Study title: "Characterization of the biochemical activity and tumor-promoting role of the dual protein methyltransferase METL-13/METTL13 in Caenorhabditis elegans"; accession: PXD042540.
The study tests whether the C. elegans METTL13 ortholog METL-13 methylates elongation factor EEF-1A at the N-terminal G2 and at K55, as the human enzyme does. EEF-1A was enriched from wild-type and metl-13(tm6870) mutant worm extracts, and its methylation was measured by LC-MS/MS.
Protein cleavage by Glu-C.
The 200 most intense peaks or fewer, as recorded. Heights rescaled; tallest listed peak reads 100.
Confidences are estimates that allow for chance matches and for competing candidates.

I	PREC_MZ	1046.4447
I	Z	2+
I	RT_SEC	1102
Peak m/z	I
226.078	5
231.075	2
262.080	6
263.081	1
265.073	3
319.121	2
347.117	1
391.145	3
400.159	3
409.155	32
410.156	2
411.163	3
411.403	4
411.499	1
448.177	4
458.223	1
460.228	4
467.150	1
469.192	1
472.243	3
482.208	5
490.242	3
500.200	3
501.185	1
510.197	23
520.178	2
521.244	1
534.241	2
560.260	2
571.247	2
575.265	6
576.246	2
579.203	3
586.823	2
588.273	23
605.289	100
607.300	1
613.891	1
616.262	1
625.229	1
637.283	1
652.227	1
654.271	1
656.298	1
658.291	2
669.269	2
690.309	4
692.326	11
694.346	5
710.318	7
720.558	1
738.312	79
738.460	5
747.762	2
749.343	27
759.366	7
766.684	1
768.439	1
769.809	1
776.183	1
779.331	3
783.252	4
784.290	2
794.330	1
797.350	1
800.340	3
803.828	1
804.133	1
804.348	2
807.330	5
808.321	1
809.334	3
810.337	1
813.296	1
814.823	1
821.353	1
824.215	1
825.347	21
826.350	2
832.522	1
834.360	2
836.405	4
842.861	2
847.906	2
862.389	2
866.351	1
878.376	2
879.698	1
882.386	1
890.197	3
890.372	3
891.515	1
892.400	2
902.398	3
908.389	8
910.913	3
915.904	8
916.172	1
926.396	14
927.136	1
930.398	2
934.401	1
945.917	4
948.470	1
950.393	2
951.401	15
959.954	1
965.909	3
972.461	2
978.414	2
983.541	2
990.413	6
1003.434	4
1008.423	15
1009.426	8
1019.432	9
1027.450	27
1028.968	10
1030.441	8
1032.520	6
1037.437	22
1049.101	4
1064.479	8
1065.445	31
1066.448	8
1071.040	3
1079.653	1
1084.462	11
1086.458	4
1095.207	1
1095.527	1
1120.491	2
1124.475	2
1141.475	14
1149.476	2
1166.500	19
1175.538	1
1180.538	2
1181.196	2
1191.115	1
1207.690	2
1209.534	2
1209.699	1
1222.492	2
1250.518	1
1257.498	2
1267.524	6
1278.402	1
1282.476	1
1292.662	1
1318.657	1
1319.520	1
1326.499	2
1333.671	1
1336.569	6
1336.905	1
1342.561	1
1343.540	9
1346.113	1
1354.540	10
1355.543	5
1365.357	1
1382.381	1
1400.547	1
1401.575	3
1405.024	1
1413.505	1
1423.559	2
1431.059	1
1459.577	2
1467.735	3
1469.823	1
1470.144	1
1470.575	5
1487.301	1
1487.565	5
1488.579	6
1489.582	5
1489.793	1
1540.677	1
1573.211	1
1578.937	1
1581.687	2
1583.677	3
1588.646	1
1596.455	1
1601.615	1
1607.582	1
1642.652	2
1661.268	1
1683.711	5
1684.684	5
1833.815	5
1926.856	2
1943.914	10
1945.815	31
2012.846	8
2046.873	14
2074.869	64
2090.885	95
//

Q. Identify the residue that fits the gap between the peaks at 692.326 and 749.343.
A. With a residue mass of 57.021, glycine (G) matches the gap of 57.017.

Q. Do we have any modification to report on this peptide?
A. Yes. Mods: oxidation on M2 and deamidation on N12.

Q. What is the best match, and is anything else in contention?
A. AM(+15.99)QYDLSTTGGN(+0.98)SGSPVFNE
Confidence: 95%

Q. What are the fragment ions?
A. y5 = 605.289 | y6 = 692.326 | y7 = 749.343 | y9 = 951.401 | y10 = 1008.423 | y11 = 1065.445 | y12 = 1166.500 | y13 = 1267.524 | b4 = 510.197 | b5 = 625.229 | b6 = 738.312 | b7 = 825.347 | b8 = 926.396 | b9 = 1027.450 | b10 = 1084.462 | b11 = 1141.475 | b13 = 1343.540 | b14 = 1400.547 | b15 = 1487.565 | b17 = 1683.711 | y5-NH3 = 588.273 | y10-H2O = 990.413 | y12-NH3 = 1149.476 | y13-NH3 = 1250.518 | y14-H2O = 1336.569 | b7-H2O = 807.330 | b7-NH3 = 808.321 | b8-CH4SO = 862.389 | b8-H2O = 908.389 | b11-NH3 = 1124.475 | b13-NH3 = 1326.499 | b15-NH3 = 1470.575 | a4 = 482.208 | a6 = 710.318 | a7 = 797.350 | p-H2O²⁺ = 1037.437 | N(+0.98)SGS internal = 347.117 | b7+i = 826.350 | y10+i = 1009.426 | y11+i = 1066.448 | b15+i = 1488.579 | b15+2i = 1489.582